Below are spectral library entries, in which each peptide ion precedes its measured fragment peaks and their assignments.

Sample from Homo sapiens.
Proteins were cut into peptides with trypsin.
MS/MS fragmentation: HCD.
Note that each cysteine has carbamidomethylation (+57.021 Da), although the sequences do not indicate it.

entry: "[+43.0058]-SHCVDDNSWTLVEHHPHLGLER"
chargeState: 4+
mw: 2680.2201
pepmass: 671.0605
mz_values: [260.196,262.150,411.234,474.265,513.278,526.242,527.195,528.241,548.293,587.352,599.375,603.805,604.313,607.265,612.813,613.311,638.332,638.856,643.320,650.336,650.850,651.355,652.289,657.370,657.685,657.884,658.332,658.658,662.352,663.316,665.327,666.807,691.304,717.363,718.891,724.408,735.332,757.247,769.414,777.372,787.373,792.354,817.448,821.462,838.373,840.707,862.460,862.951,870.941,871.298,875.438,906.412,907.432,916.934,928.464,931.467,936.462,940.319,941.308,946.488,958.331,958.522,1061.506,1177.603]
intensity_values: [10.1,10.5,16.0,10.0,8.5,9.3,9.8,38.7,19.4,11.7,29.4,8.4,11.3,13.7,14.2,15.1,8.4,59.9,22.1,10.5,24.0,86.1,27.4,12.9,12.2,8.3,8.7,8.1,52.0,19.0,9.0,8.1,40.3,9.5,46.0,16.3,8.8,10.5,100.0,30.2,12.3,8.4,20.3,67.6,9.1,8.9,24.8,14.0,11.2,16.0,9.4,10.0,31.2,11.1,9.9,10.6,54.6,17.7,11.1,8.1,30.5,18.8,9.9,16.7]
label: [null,null,"y7++","y4","y13+++",null,null,null,"y9++","y5",null,"y10-H2O++","y15+++",null,"y10++","y10++ isotope",null,null,null,null,null,null,null,null,null,null,null,null,"y11++",null,null,"parent-NH3++++",null,null,"y12++","y6",null,null,"y13++",null,null,null,null,"y7",null,null,"y14++",null,null,"b7",null,null,null,null,null,null,null,"b8-H2O","b8-NH3",null,"b8","y8",null,null]
Est. probability: 99%

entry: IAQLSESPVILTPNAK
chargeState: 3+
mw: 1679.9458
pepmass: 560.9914
mz_values: [110.072,120.081,129.103,147.113,157.133,165.103,169.134,185.129,197.129,199.181,200.104,212.103,218.150,228.135,242.151,270.640,276.135,283.140,294.953,296.152,310.213,312.155,313.187,324.147,332.195,348.668,356.188,371.000,384.189,389.011,412.222,426.273,429.247,456.013,472.258,474.027,512.283,513.299,530.296,544.311,568.269,604.322,613.321,624.333,625.370,643.381,659.341,694.360,696.326,711.362,729.374,730.388,733.367,756.364,756.465,773.383,774.363,795.399,796.392,846.451,855.531,887.449,925.504,952.584]
intensity_values: [4.6,23.0,12.2,5.6,7.6,5.3,13.4,11.3,15.1,5.9,9.8,9.1,8.5,5.7,3.9,9.5,13.0,13.7,4.5,4.7,5.6,4.9,26.0,20.0,4.3,12.6,5.5,9.9,3.8,10.9,5.1,4.6,100.0,5.0,4.4,11.1,5.4,4.4,72.9,14.2,10.1,9.4,5.0,4.8,14.9,57.1,4.0,4.3,23.2,23.4,20.9,4.9,5.6,4.4,61.7,11.3,26.1,19.3,9.6,24.5,9.2,5.2,22.9,4.4]
label: [null,null,"y1-H2O","y1","a2",null,"PV-CO internal","b2","PV internal",null,"AQ internal","PN internal","y2",null,"QL internal",null,null,"PNA internal",null,null,"PVI internal",null,"b3",null,"y3",null,null,null,"TPNA internal",null,"y4-NH3","b4","y4",null,null,null,"y5-H2O","b5","y5",null,null,null,null,"b6-H2O","y6-H2O","y6",null,null,null,"b7-H2O","b7",null,null,null,"y7",null,null,null,null,null,"y8",null,"b9","y9"]
Est. probability: 99%